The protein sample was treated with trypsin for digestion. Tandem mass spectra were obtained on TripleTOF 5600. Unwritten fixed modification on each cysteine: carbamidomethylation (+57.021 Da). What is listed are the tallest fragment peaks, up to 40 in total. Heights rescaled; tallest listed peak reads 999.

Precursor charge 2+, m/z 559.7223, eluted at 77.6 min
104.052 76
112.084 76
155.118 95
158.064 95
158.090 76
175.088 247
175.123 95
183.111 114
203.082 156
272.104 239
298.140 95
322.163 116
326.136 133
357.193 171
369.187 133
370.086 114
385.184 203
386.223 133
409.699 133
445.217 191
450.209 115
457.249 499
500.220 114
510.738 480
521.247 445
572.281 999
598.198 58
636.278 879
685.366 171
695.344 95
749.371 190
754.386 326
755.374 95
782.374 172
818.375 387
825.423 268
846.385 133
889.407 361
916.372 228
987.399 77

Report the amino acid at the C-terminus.
That is arginine (R).

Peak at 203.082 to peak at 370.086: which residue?
With a residue mass of 166.998, serine (S) with phosphorylation matches the gap of 167.004.

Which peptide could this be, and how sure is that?
* MAS(+79.97)IDAQM(+15.99)R - 99%

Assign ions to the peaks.
572.281 -> y5-64, 636.278 -> y5, 510.738 -> precursor-98^2+, 521.247 -> y4, 818.375 -> y7-98, 889.407 -> y8-98, 175.088 -> a2, 272.104 -> b3-98, 916.372 -> y7, 385.184 -> b4-98, 445.217 -> y8-98^2+, 749.371 -> y6, 685.366 -> y6-64, 203.082 -> b2, 409.699 -> y7-98^2+, 450.209 -> y3, 370.086 -> b3, 500.220 -> b5-98, 987.399 -> y8, 104.052 -> immonium M, 158.090 -> y1-17, 598.198 -> b5

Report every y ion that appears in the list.
y3, y4, y5, y6, y7 and y8.